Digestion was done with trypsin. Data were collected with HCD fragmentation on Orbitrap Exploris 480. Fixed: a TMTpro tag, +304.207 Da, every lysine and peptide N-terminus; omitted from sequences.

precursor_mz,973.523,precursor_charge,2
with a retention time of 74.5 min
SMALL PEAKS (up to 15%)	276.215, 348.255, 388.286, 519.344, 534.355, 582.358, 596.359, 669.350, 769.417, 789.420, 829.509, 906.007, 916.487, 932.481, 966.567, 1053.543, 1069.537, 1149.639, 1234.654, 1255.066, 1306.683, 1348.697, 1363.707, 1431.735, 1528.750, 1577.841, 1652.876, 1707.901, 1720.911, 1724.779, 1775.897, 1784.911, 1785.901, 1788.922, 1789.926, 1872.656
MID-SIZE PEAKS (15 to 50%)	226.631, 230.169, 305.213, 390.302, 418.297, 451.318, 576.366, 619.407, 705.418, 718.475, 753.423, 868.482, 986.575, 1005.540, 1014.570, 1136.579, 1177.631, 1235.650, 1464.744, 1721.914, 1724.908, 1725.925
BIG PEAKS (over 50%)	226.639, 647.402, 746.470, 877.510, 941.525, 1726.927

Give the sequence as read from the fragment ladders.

Since the precursor at m/z 973.523 has charge 2+, its neutral mass is 1945.031 Da.

y ions, from the C-terminus, starting at water plus a proton (19.018):
y1 451.318: +432.300 = K(+304.21)
y? 769.417: +318.099 = residues left unassigned
y? 932.481: +163.064 = Y
y? 1069.537: +137.056 = H
y? 1528.750: +459.213 = residues left unassigned
Last y ion to whole peptide (MH+): 417.29 = L/I with the terminal +304.21

b ions read from the N-terminal end; the starting point is a proton (1.007):
b1 418.297: +417.290 = L/I with the terminal +304.21
b2 519.344: +101.047 = T
b3 576.366: +57.022 = G
b4 647.402: +71.036 = A
b5 746.470: +99.068 = V
b6 877.510: +131.040 = M
b7 1014.570: +137.060 = H
b8 1177.631: +163.061 = Y
b9 1234.654: +57.023 = G
b10 1348.697: +114.043 = N
Last b -> MH+ - H2O (whole peptide): 579.33 = possibly K(+304.21) + M(+15.99)

From b 1348.697, y 451.318 and the neutral mass: 147.03 = M(+15.99)

Matched peptide: LTGAVMHYGNM[Oxidation]K. Calculated mass: 1945.041 Da. The mass differences alone cannot distinguish L from I.

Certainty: high, 99%
Peak identities: 941.525 (p-CH4SO++), 746.470 (b5), 647.402 (b4), 877.510 (b6), 1014.570 (b7), 418.297 (b1), 305.213 (tag ion), 451.318 (y1), 1005.540 (y6-CH4SO), 1136.579 (y7-CH4SO), 705.418 (y4-CH4SO), 868.482 (y5-CH4SO), 619.407 (a4), 986.575 (a7), 718.475 (a5), 1464.744 (y11-CH4SO), 390.302 (a1), 1177.631 (b8), 1235.650 (y8-CH4SO), 576.366 (b3), 1149.639 (a8), 1348.697 (b10), 534.355 (y2-CH4SO), 519.344 (b2), 932.481 (y5), 1363.707 (y10-CH4SO), 1069.537 (y6), 769.417 (y4), 1431.735 (b11-CH4SO), 1306.683 (y9-CH4SO), 1528.750 (y11), 1234.654 (b9)